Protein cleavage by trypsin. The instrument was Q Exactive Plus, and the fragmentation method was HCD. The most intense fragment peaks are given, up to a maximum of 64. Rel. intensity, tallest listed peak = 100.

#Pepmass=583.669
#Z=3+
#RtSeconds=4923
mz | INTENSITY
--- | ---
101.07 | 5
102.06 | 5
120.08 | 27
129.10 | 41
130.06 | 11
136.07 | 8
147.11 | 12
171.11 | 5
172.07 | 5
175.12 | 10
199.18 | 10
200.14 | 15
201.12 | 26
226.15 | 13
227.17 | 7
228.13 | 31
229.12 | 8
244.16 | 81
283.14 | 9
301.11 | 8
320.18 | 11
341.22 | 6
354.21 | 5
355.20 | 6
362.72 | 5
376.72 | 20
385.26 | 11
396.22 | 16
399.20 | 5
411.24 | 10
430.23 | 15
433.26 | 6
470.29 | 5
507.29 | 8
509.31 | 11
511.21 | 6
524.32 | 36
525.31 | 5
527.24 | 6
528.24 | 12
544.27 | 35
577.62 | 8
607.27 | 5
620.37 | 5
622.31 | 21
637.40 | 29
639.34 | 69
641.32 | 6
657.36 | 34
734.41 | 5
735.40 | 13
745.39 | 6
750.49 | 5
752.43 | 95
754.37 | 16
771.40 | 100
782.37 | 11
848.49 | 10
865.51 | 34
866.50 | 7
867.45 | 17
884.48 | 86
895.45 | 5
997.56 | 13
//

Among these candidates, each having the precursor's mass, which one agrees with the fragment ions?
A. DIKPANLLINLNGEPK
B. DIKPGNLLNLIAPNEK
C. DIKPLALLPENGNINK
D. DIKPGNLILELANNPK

The answer is DIKPANLLINLNGEPK, option A. Matches (b and y ions) = 15 for A, 2 for B, 2 for C and 3 for D.

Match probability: 0.99
Peak identities:
E immonium: 102.06
y1-H2O+: 129.10
y1+: 147.11
internal NG: 172.07
internal LL-CO: 199.18
internal NL-CO: 200.14
a2+: 201.12
y2-H2O+: 226.15
internal LL: 227.17
internal NL: 228.13
b2+: 229.12
y2+: 244.16
internal PAN: 283.14
internal NGE: 301.11
b6++: 320.18
internal NLL: 341.22
y3-H2O+: 355.20
b7++: 376.72
internal PANL: 396.22
internal NLNG: 399.20
internal KPAN: 411.24
y4+: 430.23
b8++: 433.26
b5-H2O+: 507.29
internal PANLL: 509.31
y5-NH3+: 527.24
y5+: 544.27
b6-NH3+: 622.31
b6+: 639.34
y6+: 657.36
b7-H2O+: 734.41
b7-NH3+: 735.40
b7+: 752.43
y7-NH3+: 754.37
y7+: 771.40
b8-NH3+: 848.49
b8+: 865.51
y8-NH3+: 867.45
y8+: 884.48
y9+: 997.56